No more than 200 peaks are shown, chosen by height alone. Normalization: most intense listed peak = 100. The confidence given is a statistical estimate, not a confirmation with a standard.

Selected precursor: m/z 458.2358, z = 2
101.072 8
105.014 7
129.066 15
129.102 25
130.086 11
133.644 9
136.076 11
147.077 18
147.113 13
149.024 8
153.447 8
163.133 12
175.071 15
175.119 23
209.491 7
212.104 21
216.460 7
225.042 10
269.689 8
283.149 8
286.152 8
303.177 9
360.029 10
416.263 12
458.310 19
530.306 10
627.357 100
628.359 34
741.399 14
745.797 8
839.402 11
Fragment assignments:
175.119,y1+ +R
303.177,y2+ +Q
416.263,y3+ +I
530.306,y4+ +N
627.357,y5+ +P
741.399,y6+ +N
175.071,b2+ +SS
286.152,y2-NH3+
147.077,a2+
212.104,internal-NP
101.072,imm(Q)
628.359,y5+ isotope
First choice: SSNPNIQR
ID confidence: near certain, 99%
Mods: none; Elemental formula: C36H62N14O14; Calculated mass: 914.4570 Da; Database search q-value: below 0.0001; Protein: General L-amino acid-binding periplasmic protein AapJ (aapJ_2, A0ABR4RI95); Protein positions: 266-273; Protein's organism: Bordetella bronchiseptica

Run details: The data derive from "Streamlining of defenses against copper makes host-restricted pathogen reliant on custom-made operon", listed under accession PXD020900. Sample source (organism): Bordetella bronchiseptica. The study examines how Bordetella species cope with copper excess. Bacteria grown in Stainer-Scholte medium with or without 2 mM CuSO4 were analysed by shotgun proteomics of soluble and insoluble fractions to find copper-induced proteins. Proteolytic enzyme: trypsin. Spectra from Q Exactive.